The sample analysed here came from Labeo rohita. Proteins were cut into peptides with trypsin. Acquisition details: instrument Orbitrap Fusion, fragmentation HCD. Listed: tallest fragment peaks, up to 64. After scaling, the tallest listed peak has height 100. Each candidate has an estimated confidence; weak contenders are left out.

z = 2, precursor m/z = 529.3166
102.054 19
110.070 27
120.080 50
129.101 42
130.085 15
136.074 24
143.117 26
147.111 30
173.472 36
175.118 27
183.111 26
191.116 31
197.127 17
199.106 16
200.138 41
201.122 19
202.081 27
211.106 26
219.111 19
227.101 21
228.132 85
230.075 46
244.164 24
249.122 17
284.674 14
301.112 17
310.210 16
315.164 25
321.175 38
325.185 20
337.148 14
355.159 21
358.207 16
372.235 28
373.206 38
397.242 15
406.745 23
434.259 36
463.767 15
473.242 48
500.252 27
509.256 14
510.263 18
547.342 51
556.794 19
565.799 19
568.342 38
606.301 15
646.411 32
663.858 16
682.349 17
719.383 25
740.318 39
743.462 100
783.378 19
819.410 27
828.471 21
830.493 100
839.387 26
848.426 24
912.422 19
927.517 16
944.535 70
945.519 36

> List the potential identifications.
INSPVLLSSK
How sure: secure

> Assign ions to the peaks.
129.101 y1-H2O; 130.085 y1-NH3; 147.111 y1; 200.138 a2; 211.106 b2-NH3; 228.132 b2; 310.210 PVL internal; 315.164 b3; 321.175 y3; 372.235 y7++; 397.242 SPVL internal; 406.745 y8-H2O++; 434.259 y4; 463.767 y9-H2O++; 547.342 y5; 646.411 y6; 743.462 y7; 830.493 y8; 927.517 y9-NH3; 944.535 y9